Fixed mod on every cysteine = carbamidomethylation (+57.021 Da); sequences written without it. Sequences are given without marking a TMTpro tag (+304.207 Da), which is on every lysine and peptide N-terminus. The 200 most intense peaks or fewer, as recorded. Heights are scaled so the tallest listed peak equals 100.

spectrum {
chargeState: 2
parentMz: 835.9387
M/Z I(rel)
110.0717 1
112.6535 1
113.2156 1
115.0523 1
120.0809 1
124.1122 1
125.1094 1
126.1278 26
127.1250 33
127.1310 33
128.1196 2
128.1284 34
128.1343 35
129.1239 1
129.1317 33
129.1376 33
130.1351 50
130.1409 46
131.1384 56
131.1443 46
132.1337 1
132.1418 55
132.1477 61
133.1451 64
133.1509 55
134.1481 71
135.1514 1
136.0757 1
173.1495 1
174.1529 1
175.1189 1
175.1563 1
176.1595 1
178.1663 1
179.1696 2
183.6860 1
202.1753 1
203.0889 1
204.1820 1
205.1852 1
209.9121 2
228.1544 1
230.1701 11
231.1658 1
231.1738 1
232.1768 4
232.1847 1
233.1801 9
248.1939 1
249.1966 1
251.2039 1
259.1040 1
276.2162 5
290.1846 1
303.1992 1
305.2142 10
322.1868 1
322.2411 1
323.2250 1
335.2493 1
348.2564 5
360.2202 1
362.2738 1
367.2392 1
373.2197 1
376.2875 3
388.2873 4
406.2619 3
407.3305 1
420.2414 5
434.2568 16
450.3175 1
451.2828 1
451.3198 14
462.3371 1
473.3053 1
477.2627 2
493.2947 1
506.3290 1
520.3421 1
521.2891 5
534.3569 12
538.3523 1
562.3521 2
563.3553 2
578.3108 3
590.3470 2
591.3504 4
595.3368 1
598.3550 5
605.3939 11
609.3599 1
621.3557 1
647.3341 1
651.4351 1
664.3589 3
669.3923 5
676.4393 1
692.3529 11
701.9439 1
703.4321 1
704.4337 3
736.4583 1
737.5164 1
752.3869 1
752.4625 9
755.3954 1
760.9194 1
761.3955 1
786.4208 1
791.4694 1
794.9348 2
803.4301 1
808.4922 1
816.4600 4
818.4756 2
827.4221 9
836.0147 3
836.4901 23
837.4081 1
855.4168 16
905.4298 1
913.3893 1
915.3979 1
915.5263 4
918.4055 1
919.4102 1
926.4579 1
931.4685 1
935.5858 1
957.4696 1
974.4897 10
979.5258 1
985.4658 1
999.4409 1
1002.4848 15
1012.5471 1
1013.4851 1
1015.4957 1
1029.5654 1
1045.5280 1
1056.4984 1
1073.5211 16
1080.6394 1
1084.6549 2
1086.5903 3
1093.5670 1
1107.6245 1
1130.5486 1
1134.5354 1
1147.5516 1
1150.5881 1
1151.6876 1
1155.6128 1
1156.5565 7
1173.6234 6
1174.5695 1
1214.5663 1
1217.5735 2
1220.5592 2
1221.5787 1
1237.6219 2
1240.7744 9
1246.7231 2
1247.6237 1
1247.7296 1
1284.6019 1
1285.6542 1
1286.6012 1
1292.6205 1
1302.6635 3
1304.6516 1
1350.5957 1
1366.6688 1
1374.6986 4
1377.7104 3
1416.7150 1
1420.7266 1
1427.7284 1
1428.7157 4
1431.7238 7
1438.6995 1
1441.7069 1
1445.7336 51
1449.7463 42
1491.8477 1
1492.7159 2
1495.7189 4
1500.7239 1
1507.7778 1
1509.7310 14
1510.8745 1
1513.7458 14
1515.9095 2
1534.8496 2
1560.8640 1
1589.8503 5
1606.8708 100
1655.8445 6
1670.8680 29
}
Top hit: ESGNYFAM(+15.99)K, probability 0.99
Modifications: oxidation on M8 | Mass error: -0.1 ppm | Cleavages seen: 8 of 8 | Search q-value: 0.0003 | Protein's organism: Python bivittatus | Order not fixed by the main ion series: none
Fragment annotation:
m/z 134.1481: reporter
m/z 133.1451: reporter
m/z 132.1477: reporter
m/z 131.1384: reporter
m/z 133.1509: reporter
m/z 132.1418: reporter
m/z 130.1351: reporter
m/z 131.1443: reporter
m/z 130.1409: reporter
m/z 128.1343: reporter
m/z 128.1284: reporter
m/z 127.1250: reporter
m/z 129.1376: reporter
m/z 129.1317: reporter
m/z 127.1310: reporter
m/z 1670.8680: precursor
m/z 126.1278: reporter
m/z 434.2568: b1
m/z 1073.5211: b7
m/z 855.4168: b5
m/z 1002.4848: b6
m/z 451.3198: y1
m/z 534.3569: y2-CH4SO
m/z 605.3939: y3-CH4SO
m/z 692.3529: b4
m/z 305.2142: whole tag
m/z 974.4897: a6
m/z 752.4625: y4-CH4SO
m/z 827.4221: precursor-NH3^2
m/z 1156.5565: b8-CH4SO
m/z 1173.6234: y8-CH4SO
m/z 669.3923: y3
m/z 598.3550: y2
m/z 521.2891: b2
m/z 915.5263: y5-CH4SO
m/z 816.4600: y4
m/z 664.3589: a4
m/z 406.2619: a1
m/z 578.3108: b3
m/z 1086.5903: y7-CH4SO
m/z 1237.6219: y8
m/z 1220.5592: b8
m/z 1045.5280: a7
m/z 979.5258: y5
m/z 1029.5654: y6-CH4SO
m/z 1150.5881: y7
m/z 120.0809: F immonium
m/z 493.2947: a2
m/z 1056.4984: b7-NH3
m/z 1093.5670: y6
m/z 132.1337: reporter
m/z 136.0757: Y immonium
m/z 259.1040: int. SGN
m/z 135.1514: reporter
m/z 985.4658: b6-NH3

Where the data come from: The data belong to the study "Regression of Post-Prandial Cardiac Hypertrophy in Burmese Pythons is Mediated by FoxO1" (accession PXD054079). Sample from Python bivittatus. Ventricle lysed in SDS buffer, reduced/alkylated, SP3 digestion with Lys-C/trypsin, TMTpro 16-plex labelling, high-pH reversed-phase fractionation into 12 fractions, nano C18 LC on Q Exactive HF-X, HCD MS2 data-dependent top-15. Peptides were produced with trypsin as the protease. The instrument in this experiment was Q Exactive HF-X. Fragment peaks have been charge-reduced to 1+ wherever their charge could be determined.